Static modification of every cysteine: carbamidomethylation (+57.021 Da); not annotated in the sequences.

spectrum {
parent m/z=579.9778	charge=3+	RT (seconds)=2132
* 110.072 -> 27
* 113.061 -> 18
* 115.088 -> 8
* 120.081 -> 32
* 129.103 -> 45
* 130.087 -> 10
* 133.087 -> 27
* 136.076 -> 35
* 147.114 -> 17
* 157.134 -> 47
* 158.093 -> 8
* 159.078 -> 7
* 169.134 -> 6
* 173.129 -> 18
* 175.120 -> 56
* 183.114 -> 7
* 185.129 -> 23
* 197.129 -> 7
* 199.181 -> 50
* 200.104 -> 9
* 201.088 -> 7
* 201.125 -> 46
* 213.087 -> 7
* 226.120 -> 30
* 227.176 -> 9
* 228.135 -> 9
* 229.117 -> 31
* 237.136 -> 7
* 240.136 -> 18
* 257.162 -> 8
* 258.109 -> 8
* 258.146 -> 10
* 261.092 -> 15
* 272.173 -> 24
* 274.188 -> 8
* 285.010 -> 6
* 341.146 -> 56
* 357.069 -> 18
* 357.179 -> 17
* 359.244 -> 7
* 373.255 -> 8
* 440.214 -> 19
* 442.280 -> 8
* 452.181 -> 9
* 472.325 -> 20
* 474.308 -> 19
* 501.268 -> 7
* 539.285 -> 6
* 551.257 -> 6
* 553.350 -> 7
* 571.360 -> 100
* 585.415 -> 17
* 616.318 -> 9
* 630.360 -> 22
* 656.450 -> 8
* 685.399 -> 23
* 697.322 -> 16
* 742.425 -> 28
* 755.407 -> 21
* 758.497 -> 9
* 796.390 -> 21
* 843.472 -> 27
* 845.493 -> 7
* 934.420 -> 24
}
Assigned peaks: y1 at 175.12 | y2 at 274.19 | y3 at 373.26 | y4 at 474.31 | y5 at 571.36 | y6 at 685.40 | y7 at 742.43 | y8 at 843.47 | y14²⁺ at 755.41 | b2 at 229.12 | b3 at 357.18 | b6 at 697.32 | b7 at 796.39 | y1-NH3 at 158.09 | y2-NH3 at 257.16 | y5-H2O at 553.35 | a2 at 201.13 | int(VTG-H2O) at 240.14 | int(VTG) at 258.15 | int(PQD) at 341.15 | int(PQDV) at 440.21 | int(PQDVV) at 539.29
Match: VEQPQDVVTGNPTVVR, probability 99%
PTMs: none; Molecular formula: C74H124N22O26; Monoisotopic mass: 1736.9057 Da; Mass error: +3.4 ppm; Share of listed intensity explained: 45%; Bonds covered: 12 of 15; Organism: Homo sapiens; Precursor neutral mass: 1736.912 Da

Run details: The biological source of the sample is Homo sapiens. The digesting enzyme was trypsin. Tandem mass spectra were obtained by HCD.